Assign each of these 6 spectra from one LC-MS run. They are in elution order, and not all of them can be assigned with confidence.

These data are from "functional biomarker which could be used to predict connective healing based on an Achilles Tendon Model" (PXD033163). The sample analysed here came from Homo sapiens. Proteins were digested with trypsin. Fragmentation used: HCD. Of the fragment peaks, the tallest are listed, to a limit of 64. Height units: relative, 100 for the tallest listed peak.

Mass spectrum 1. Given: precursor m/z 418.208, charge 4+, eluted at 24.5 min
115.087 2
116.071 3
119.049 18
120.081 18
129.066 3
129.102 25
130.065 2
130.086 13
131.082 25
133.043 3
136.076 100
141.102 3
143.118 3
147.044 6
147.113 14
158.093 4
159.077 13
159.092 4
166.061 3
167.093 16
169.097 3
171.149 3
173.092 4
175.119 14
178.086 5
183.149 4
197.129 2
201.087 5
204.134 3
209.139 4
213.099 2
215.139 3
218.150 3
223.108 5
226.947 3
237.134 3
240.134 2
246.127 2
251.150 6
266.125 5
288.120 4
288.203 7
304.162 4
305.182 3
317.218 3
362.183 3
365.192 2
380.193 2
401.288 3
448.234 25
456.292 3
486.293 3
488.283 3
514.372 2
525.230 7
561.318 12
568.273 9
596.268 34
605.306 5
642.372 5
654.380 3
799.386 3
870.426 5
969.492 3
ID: YSAELHVAH(cam)WNSAK (likely)
Fragment matches:
136.076  Y immonium
129.102  y_1-H2O
147.113  y_1
130.086  y_1-NH3
605.306  y_5
223.108  a_2
870.426  y_7
288.120  SAE internal
159.092  W immonium
799.386  y_6
969.492  y_8
305.182  y_3
362.183  ELH-H2O internal
218.150  y_2
380.193  ELH internal
365.192  VAH(cam) internal

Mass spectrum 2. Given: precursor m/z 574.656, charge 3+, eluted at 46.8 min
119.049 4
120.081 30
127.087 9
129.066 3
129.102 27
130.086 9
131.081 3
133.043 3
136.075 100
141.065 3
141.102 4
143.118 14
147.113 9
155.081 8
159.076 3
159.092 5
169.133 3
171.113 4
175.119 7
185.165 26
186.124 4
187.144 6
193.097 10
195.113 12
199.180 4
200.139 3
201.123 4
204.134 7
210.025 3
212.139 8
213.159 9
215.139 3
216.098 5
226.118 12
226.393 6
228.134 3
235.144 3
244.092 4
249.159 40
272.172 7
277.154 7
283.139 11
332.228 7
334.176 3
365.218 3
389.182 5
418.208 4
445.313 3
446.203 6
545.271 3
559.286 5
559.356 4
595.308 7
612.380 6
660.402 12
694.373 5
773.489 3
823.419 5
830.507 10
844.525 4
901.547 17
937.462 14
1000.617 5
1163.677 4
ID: YLGPQYVAGITNLK(cam)K (likely)
Fragment matches:
136.075  Y immonium
249.159  a_2
129.102  y_1-H2O
901.547  y_8
143.118  LG-CO internal
660.402  y_5
226.118  PQ internal
283.139  GPQ internal
830.507  y_7
127.087  GP-CO internal
130.086  y_1-NH3
147.113  y_1
155.081  GP internal
332.228  y_2
277.154  b_2
446.203  GPQY internal
187.144  IT-CO internal
389.182  PQY internal
216.098  TN internal
1000.617  y_9
559.286  b_5
1163.677  y_10
171.113  LG internal
559.356  y_4
773.489  y_6
445.313  y_3
129.066  AG internal
200.139  NL-CO internal
334.176  b_3
215.139  IT internal
228.134  NL internal

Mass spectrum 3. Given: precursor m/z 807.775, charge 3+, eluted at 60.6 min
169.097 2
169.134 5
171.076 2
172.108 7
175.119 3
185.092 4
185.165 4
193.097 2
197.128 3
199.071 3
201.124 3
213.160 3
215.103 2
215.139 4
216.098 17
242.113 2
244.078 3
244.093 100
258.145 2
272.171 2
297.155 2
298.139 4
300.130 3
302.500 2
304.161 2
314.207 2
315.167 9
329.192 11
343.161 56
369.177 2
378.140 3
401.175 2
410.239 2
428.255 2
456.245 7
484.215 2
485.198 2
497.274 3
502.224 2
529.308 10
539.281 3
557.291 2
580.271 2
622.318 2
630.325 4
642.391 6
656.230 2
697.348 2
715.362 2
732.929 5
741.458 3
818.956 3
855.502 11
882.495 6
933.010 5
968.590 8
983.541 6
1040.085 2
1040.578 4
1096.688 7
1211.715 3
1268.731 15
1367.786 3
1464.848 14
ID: (cam)-ADVLTTGAGNPVGDKLNVITVGPR (likely)
Fragment matches:
244.093  b_2
343.161  b_3
216.098  a_2
1268.731  y_12
1464.848  y_14
329.192  y_3
855.502  y_8
529.308  y_5
315.167  a_3
968.590  y_9
1096.688  y_10
456.245  b_4
983.541  y_20++
642.391  y_6
882.495  y_18++
732.929  y_14++
933.010  y_19++
169.134  PV-CO internal
215.139  LT internal
1040.578  y_21++ isotope
185.165  VL-CO internal
539.281  b_5-H2O
1367.786  y_13
1211.715  y_11
497.274  PVGDK internal
213.160  VL internal
300.130  GAGN internal
197.128  PV internal
201.124  TV internal
741.458  y_7
175.119  y_1
1040.085  y_21++
258.145  TVG internal
557.291  b_5
272.171  y_2
428.255  y_4
369.177  PVGD internal
314.207  VLT internal
697.348  b_7-H2O
715.362  b_7
215.103  DV internal

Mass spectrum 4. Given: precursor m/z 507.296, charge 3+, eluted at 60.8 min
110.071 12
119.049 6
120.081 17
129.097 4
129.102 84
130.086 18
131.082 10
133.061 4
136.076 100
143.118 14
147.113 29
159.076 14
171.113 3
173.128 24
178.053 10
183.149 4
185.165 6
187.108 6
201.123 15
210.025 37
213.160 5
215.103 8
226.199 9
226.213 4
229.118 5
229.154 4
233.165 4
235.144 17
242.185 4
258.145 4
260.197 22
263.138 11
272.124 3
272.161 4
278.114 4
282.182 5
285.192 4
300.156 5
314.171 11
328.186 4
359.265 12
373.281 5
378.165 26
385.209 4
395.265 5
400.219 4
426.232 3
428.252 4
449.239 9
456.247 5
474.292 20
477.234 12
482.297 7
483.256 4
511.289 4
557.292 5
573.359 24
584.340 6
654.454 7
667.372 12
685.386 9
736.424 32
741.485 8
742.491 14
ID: (cam)-VKDLATVYVDVLK (possible); VK(cam)DLATVYVDVLK (unlikely)
Fragment matches, taking the likeliest candidate:
136.076  Y immonium
129.102  a_1
736.424  y_6
147.113  y_1
378.165  YVD internal
573.359  y_5
173.128  TV-CO internal
260.197  y_2
474.292  y_4
130.086  y_1-NH3
235.144  VY-CO internal
201.123  TV internal
477.234  VYVD internal
667.372  b_6-H2O
359.265  y_3
263.138  VY internal
314.171  VDV internal
685.386  b_6
215.103  VD internal
584.340  b_5
185.165  VL-CO internal
187.108  VD-CO internal
229.118  DL internal
213.160  VL internal
300.156  DLA internal
428.252  KDLA internal
285.192  b_2
272.161  ATV internal
400.219  b_3
328.186  DVL internal
242.185  y_2-H2O

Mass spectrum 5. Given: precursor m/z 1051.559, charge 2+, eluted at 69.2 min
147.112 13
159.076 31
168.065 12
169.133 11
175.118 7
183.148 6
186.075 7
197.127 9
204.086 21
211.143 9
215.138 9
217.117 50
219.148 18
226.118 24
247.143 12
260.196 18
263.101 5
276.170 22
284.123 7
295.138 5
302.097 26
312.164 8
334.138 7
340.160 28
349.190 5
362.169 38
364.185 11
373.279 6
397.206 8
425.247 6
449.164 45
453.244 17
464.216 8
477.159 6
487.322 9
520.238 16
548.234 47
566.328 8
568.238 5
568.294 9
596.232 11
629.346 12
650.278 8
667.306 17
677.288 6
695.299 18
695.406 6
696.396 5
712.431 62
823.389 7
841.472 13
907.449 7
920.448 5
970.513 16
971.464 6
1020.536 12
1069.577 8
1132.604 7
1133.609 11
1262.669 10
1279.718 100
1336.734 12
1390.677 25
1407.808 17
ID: VFDE(cam)FKPLVEEPQNLIK (likely)
Fragment matches:
1279.718  y_11
712.431  y_6
548.234  b_4
449.164  FDE(cam) internal
362.169  b_3
340.160  PQN internal
302.097  DE(cam) internal
1390.677  b_11
226.118  PQ internal
276.170  FK internal
260.196  y_2
219.148  a_2
695.299  b_5
453.244  PQNL internal
1407.808  y_12
667.306  a_5
970.513  y_8
520.238  a_4
147.112  y_1
841.472  y_7
247.143  b_2
596.232  FDE(cam)F internal
568.294  PLVEE internal
211.143  PL internal
487.322  y_4
1069.577  y_9
566.328  PQNLI internal
823.389  b_6
1132.604  b_9
334.138  E(cam)F internal
373.279  y_3
183.148  PL-CO internal
677.288  b_5-H2O
695.406  y_6-NH3
920.448  b_7
263.101  FD internal

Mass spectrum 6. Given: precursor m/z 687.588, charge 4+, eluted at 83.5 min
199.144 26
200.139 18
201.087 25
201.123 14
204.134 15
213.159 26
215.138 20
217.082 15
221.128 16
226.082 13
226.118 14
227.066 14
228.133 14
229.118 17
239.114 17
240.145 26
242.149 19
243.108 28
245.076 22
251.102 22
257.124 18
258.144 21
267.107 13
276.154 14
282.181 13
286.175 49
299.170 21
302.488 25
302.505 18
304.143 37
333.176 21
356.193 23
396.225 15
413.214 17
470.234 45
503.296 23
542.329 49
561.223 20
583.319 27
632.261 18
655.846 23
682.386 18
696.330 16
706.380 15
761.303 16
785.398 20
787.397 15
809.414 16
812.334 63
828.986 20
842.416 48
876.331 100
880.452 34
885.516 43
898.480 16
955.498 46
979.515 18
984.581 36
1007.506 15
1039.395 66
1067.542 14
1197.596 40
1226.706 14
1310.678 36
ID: RM(ox)PC(cam)AEDYLSVVLNQLC(cam)VLH(cam)EK (likely)
Fragment matches:
876.331  b_7
1039.395  b_8
812.334  b_7-CH4SO
286.175  SVV internal
842.416  y_6
955.498  y_7
470.234  y_3
1197.596  y_9
304.143  b_2
1310.678  y_10
583.319  y_4
240.145  b_2-CH4SO
356.193  LNQ internal
655.846  y_10++
258.144  y_2-H2O
561.223  b_4
632.261  b_5
682.386  y_5
761.303  b_6
228.133  y_5+++
276.154  y_2